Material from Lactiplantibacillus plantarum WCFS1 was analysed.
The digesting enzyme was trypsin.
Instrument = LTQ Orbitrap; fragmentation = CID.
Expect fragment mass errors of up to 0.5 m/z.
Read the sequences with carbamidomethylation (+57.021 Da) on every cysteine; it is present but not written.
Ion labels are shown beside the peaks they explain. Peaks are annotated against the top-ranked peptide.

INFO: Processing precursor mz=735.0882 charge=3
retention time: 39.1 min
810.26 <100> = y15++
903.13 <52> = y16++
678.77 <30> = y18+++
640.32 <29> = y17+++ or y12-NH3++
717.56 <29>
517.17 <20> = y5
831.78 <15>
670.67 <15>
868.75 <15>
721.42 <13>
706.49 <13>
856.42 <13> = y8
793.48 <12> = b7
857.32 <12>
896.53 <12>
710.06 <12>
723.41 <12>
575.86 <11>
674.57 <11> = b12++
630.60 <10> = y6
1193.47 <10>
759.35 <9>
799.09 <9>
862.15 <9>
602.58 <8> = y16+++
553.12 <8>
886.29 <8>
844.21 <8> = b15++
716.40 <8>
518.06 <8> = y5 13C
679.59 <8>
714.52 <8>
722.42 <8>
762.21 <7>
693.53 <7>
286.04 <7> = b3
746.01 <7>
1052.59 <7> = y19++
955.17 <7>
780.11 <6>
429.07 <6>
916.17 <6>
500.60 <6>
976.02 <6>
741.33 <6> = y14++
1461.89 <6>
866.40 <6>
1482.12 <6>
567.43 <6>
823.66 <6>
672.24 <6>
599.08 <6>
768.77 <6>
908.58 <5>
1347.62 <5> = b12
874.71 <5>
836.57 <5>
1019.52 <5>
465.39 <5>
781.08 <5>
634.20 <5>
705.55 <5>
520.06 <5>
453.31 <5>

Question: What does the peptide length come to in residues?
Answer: A total of 20 residues.

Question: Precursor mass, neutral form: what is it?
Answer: Mass (neutral) 2202.243 Da, computed as (m/z − 1.00728) × 3.

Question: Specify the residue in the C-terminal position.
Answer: K, that is, lysine.

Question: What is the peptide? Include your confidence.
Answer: VADLWHANNQVVLLLGGQKK
Confidence: high, 99%
Next best: -

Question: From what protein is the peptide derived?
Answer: Iron chelatin ABC transporter, substrate binding protein (fecB, F9UNL3), residues 61 to 80.